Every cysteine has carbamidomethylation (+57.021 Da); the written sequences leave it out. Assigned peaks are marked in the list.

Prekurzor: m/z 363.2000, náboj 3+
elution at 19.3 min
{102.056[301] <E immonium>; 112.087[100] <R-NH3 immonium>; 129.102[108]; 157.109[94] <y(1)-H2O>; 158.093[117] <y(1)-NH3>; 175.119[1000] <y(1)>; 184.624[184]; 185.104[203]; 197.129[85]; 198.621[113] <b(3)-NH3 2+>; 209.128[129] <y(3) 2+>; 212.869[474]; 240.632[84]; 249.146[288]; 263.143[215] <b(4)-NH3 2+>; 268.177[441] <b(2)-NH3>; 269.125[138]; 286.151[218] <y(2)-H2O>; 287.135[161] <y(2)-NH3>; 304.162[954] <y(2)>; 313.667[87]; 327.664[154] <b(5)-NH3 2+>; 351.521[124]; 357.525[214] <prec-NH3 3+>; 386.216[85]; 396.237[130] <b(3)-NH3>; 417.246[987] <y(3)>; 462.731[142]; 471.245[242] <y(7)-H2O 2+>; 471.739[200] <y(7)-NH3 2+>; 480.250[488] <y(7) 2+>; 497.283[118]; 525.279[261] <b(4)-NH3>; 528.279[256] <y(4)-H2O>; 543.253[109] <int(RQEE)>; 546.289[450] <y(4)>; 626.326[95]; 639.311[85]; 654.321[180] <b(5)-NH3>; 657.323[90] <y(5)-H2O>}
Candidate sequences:
  KRQEEIER (98%)
Modified residues: none
Calculated mass: 1086.5782 Da
Measured neutral mass: 1086.578 Da

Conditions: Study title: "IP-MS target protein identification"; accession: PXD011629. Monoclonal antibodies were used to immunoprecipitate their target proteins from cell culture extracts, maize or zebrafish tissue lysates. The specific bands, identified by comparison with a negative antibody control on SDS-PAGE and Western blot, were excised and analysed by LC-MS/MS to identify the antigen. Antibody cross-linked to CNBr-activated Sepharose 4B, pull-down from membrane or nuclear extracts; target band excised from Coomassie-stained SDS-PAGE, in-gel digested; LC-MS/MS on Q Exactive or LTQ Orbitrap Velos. The sample: material: SDS-PAGE gel band of immunoprecipitate; treatment: immunoprecipitation with monoclonal antibody; extract: antibody pull-down, in-gel digest. Proteolytic enzyme: trypsin. The spectra were recorded with HCD fragmentation.